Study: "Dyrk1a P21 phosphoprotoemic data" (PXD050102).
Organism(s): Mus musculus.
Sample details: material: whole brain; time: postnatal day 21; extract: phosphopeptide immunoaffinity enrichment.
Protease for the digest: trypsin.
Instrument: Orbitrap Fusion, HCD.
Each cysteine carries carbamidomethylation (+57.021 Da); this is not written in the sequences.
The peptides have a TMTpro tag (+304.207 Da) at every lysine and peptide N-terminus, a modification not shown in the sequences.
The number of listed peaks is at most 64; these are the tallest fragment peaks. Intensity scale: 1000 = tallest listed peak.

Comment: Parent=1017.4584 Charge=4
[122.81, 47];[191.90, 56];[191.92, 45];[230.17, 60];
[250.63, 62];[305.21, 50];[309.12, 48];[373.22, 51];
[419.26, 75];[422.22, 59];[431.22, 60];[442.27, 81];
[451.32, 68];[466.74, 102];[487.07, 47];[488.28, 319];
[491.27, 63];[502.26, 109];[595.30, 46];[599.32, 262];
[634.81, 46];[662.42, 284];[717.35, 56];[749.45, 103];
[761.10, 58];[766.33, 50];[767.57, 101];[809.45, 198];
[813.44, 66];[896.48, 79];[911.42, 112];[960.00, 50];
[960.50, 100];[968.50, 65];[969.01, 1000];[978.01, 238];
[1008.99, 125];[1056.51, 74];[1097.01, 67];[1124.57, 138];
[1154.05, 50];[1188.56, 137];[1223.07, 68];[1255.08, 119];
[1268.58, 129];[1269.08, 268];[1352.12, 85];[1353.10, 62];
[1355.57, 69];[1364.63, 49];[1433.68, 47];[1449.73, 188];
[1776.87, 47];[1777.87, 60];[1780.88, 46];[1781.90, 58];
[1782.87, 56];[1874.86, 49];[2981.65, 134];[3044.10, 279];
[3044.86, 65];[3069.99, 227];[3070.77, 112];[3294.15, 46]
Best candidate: HTSSSGAAEGASCSERPAGSLACPS[Phospho]PNCSPLPETPR - 90%
Modifications: phosphorylation on S25
Molecular formula: C155[13C]7H262N49[15N]2O63PS3
Matched intensity: 26%
Backbone bonds with an ion: 12 of 35
Source protein: G protein-regulated inducer of neurite outgrowth 1 (Gprin1, Q3UNH4)
Location: 29-64
Taxon: Mus musculus
Residues the ladder does not order: T2-G6, A8-G10, A11-A22, P24-N27, P30-L31, T34-R36
Fragment matches: 373.22: y_3, 502.26: y_4, 599.32: y_5, 809.45: y_7, 896.48: y_8, 1056.51: y_9, 766.33: y_13^2, 442.27: b_1, 431.22: b_6^2, 466.74: b_7^2, 595.30: b_10^2, 1188.56: b_22^2, 1268.58: b_23^2, 1433.68: y_13-H3PO4, 717.35: y_13-H3PO4^2, 422.22: b_6-H2O^2, 305.21: cleaved tag, 1269.08: b_23^2 M+1